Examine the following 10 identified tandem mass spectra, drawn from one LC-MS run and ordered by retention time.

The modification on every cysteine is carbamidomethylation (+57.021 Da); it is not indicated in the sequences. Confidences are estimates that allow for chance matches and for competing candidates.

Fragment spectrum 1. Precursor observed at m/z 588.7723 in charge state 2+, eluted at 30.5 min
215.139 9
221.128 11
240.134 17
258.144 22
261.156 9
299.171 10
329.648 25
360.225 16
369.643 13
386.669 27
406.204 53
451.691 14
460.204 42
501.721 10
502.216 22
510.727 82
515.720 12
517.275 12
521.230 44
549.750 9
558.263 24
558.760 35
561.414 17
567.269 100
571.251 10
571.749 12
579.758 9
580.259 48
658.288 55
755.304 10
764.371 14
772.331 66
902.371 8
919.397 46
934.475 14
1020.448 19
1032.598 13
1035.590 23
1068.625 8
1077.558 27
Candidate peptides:
* [Carbamyl]-LTFNHDGSSR: confident
Identified fragments: 510.727 [y(9)++] | 772.331 [y(7)+] | 658.288 [y(6)+] | 406.204 [y(4)+] | 580.259 [parent-NH3++] | 919.397 [y(8)+] | 521.230 [y(5)+] | 460.204 [y(8)++] | 386.669 [y(7)++] | 329.648 [y(6)++] | 258.144 [b(2)+] | 502.216 [y(9)-NH3++] | 1020.448 [y(9)+] | 240.134 [b(2)-H2O+] | 451.691 [y(8)-NH3++] | 501.721 [b(9)++] | 755.304 [y(7)-NH3+] | 902.371 [y(8)-NH3+]

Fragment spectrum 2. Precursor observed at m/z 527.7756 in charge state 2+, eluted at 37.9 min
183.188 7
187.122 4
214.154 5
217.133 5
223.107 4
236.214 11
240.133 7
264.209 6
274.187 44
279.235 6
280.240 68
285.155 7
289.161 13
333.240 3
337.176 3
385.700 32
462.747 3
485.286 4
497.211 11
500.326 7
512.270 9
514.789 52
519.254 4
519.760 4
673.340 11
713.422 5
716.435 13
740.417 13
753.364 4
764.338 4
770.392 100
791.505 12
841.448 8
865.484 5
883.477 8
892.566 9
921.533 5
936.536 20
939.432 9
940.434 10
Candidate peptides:
* [Carbamyl]-QIPFHDVR: fairly confident
Identified fragments: 770.392 [y(6)+] | 274.187 [y(2)+] | 385.700 [y(6)++] | 497.211 [internal PFHD] | 673.340 [y(5)+] | 883.477 [y(7)+] | 285.155 [b(2)+] | 753.364 [y(6)-NH3+] | 764.338 [b(6)-NH3+] | 337.176 [y(5)++]

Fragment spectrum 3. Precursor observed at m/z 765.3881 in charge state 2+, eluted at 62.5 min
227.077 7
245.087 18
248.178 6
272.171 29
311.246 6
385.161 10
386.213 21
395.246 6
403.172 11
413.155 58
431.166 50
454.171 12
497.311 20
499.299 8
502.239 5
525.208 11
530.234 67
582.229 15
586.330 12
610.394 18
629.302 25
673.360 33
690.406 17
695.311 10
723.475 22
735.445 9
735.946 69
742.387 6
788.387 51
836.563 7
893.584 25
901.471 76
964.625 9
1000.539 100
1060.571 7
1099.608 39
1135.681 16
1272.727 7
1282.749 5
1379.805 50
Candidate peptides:
* [Carbamyl]-GGSWVVIDSSINPR: confident
Identified fragments: 1000.539 [y(9)+] | 901.471 [y(8)+] | 530.234 [b(5)+] | 413.155 [b(4)-H2O+] | 788.387 [y(7)+] | 431.166 [b(4)+] | 1099.608 [y(10)+] | 673.360 [y(6)+] | 272.171 [y(2)+] | 629.302 [b(6)+] | 386.213 [y(3)+] | 245.087 [b(3)+] | 586.330 [y(5)+] | 403.172 [a(4)+] | 499.299 [y(4)+] | 227.077 [b(3)-H2O+] | 742.387 [b(7)+] | 502.239 [a(5)+]

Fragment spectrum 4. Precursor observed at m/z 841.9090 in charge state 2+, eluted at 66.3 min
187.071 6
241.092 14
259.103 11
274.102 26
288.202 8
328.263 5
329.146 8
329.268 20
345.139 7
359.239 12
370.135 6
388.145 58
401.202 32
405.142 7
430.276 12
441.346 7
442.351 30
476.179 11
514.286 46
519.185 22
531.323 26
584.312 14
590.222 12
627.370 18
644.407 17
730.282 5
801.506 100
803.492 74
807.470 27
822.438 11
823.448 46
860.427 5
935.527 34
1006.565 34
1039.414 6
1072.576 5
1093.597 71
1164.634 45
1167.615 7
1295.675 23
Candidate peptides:
* [Carbamyl]-ASGEMASAQYITAALR: confident
Identified fragments: 1093.597 [y(10)+] | 388.145 [b(4)+] | 1164.634 [y(11)+] | 935.527 [y(8)+] | 1006.565 [y(9)+] | 807.470 [y(7)+] | 274.102 [internal SGE] | 531.323 [y(5)+] | 1295.675 [y(12)+] | 519.185 [b(5)+] | 644.407 [y(6)+] | 241.092 [b(3)-H2O+] | 590.222 [b(6)+] | 359.239 [y(3)+] | 430.276 [y(4)+] | 259.103 [b(3)+] | 288.202 [y(2)+] | 405.142 [internal SGEM] | 187.071 [internal GE] | 1039.414 [b(10)+] | 370.135 [b(4)-H2O+] | 730.282 [b(8)-H2O+]

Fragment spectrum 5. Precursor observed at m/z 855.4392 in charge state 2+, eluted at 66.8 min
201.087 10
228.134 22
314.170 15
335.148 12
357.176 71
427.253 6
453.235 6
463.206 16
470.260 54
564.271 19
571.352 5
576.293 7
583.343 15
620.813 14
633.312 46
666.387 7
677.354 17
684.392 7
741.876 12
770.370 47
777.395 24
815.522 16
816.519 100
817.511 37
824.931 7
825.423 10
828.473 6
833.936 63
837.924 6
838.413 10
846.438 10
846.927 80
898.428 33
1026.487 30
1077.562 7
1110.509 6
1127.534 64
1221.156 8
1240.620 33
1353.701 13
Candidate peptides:
* [Carbamyl]-LAELLTQQHGLQCR: confident
Identified fragments: 846.927 [parent-NH3++] | 357.176 [b(3)+] | 1127.534 [y(9)+] | 470.260 [b(4)+] | 770.370 [y(6)+] | 633.312 [y(5)+] | 898.428 [y(7)+] | 1240.620 [y(10)+] | 1026.487 [y(8)+] | 777.395 [y(13)++] | 228.134 [b(2)+] | 564.271 [y(9)++] | 677.354 [y(11)++] | 463.206 [y(3)+] | 314.170 [internal AEL] | 583.343 [b(5)+] | 620.813 [y(10)++] | 1353.701 [y(11)+] | 741.876 [y(12)++] | 335.148 [y(2)+] | 846.438 [parent-H2O++] | 201.087 [internal AE] | 684.392 [b(6)+] | 576.293 [y(4)+] | 1077.562 [b(9)+] | 666.387 [b(6)-H2O+] | 1110.509 [y(9)-NH3+] | 427.253 [internal AELL]

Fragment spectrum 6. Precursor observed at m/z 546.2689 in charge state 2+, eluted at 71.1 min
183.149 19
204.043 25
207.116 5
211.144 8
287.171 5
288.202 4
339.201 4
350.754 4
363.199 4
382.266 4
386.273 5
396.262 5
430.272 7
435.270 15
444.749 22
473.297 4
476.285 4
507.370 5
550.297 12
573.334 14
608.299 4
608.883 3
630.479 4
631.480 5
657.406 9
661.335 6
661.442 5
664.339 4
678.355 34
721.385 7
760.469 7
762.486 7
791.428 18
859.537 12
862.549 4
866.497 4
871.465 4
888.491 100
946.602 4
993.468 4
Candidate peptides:
* [Carbamyl]-CPLQDFLR: confident
Identified fragments: 888.491 [y(7)+] | 678.355 [y(5)+] | 204.043 [b(1)+] | 444.749 [y(7)++] | 183.149 [internal PL-CO] | 435.270 [y(3)+] | 550.297 [y(4)+] | 211.144 [internal PL] | 661.335 [y(5)-NH3+] | 339.201 [internal PLQ] | 871.465 [y(7)-NH3+] | 288.202 [y(2)+]

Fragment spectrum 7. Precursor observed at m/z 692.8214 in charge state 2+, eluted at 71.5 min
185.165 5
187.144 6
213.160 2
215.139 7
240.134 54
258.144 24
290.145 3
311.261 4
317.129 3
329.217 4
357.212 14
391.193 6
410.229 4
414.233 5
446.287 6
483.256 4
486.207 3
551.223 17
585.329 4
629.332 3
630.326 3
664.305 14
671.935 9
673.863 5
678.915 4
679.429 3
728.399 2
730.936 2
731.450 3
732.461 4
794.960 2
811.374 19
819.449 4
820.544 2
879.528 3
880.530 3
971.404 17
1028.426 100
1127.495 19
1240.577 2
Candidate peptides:
* [Carbamyl]-TLVGCFLCTDR: confident
Identified fragments: 1028.426 [y(8)+] | 240.134 [b(2)-H2O+] | 258.144 [b(2)+] | 1127.495 [y(9)+] | 811.374 [y(6)+] | 551.223 [y(4)+] | 971.404 [y(7)+] | 664.305 [y(5)+] | 357.212 [b(3)+] | 391.193 [y(3)+] | 185.165 [internal LV-CO] | 414.233 [b(4)+] | 329.217 [a(3)+] | 486.207 [y(7)++] | 317.129 [internal VGC] | 290.145 [y(2)+] | 213.160 [internal LV] | 1240.577 [y(10)+]

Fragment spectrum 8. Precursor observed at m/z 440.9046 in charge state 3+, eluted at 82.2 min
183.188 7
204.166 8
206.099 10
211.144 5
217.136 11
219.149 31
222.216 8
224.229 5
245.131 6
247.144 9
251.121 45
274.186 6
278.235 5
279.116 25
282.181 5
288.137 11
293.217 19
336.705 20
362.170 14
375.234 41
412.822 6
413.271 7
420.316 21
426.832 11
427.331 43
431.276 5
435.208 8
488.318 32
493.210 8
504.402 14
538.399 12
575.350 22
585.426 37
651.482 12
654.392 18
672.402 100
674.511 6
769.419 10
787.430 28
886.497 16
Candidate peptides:
* [Carbamyl]-IMFVDPSLTVR: confident
Identified fragments: 672.402 [y(6)+] | 251.121 [internal MF-CO] | 375.234 [y(3)+] | 488.318 [y(4)+] | 219.149 [internal FV-CO] | 787.430 [y(7)+] | 279.116 [internal MF] | 575.350 [y(5)+] | 336.705 [y(6)++] | 654.392 [y(6)-H2O+] | 886.497 [y(8)+] | 362.170 [internal FVD] | 288.137 [b(2)+] | 769.419 [y(7)-H2O+] | 247.144 [internal FV] | 435.208 [b(3)+] | 493.210 [internal MFVD] | 274.186 [y(2)+]

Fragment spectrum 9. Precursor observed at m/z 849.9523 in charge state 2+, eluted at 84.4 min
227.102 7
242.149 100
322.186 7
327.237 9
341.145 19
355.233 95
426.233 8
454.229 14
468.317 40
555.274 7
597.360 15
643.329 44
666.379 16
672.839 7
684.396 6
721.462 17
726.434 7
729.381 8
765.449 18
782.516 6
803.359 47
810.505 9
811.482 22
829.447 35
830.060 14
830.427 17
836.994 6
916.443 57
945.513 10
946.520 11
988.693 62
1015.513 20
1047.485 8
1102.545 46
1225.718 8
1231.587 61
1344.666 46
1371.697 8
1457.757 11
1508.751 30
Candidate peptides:
* [Carbamyl]-VVIIESVLCPSHFR: confident
Identified fragments: 242.149 [b(2)+] | 355.233 [b(3)+] | 1231.587 [y(10)+] | 916.443 [y(7)+] | 803.359 [y(6)+] | 1102.545 [y(9)+] | 1344.666 [y(11)+] | 643.329 [y(5)+] | 468.317 [b(4)+] | 1015.513 [y(8)+] | 765.449 [b(7)-H2O+] | 666.379 [b(6)-H2O+] | 597.360 [b(5)+] | 1457.757 [y(12)+] | 327.237 [a(3)+] | 729.381 [y(12)++] | 322.186 [y(2)+] | 672.839 [y(11)++] | 684.396 [b(6)+]

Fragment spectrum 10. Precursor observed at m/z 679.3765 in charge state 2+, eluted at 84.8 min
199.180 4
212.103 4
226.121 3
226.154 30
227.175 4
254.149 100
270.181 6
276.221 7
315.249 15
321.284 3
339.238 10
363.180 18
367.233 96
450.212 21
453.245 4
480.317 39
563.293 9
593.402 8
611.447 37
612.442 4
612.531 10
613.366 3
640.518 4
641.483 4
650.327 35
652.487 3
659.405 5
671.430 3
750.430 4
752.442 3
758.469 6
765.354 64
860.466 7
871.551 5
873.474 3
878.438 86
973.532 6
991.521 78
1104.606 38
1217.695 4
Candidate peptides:
* [Carbamyl]-PIILLDSLSGMR: confident
Identified fragments: 254.149 [b(2)+] | 367.233 [b(3)+] | 878.438 [y(8)+] | 991.521 [y(9)+] | 765.354 [y(7)+] | 480.317 [b(4)+] | 1104.606 [y(10)+] | 650.327 [y(6)+] | 226.154 [a(2)+] | 450.212 [y(4)+] | 363.180 [y(3)+] | 339.238 [a(3)+] | 563.293 [y(5)+] | 593.402 [b(5)+] | 199.180 [internal II-CO] | 227.175 [internal II] | 1217.695 [y(11)+]

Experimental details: The sample comes from Homo sapiens. Experimental condition: strain: BT-474; material: cultured breast cancer cells; extract: full proteome, hydrophilic strong anion exchange fractionation; fraction: 6. Proteins were digested with trypsin. The technique used to fragment the peptides was HCD.